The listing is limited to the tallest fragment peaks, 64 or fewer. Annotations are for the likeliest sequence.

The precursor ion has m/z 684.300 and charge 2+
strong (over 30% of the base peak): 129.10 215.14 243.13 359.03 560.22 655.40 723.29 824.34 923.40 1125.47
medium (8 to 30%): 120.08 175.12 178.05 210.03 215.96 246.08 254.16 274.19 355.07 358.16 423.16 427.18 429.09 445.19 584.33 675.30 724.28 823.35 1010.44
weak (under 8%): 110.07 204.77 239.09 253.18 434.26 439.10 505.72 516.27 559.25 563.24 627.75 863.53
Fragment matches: nothing assigned
What it could be: unidentified

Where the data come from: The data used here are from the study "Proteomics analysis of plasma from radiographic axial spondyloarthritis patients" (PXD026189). This one is from Homo sapiens. Conditions of this sample: material: depleted plasma; time: baseline; treatment: none (pre-treatment); clinical group: axial spondyloarthritis, responder. The sample was digested using trypsin. The mass spectrometer was Q Exactive HF.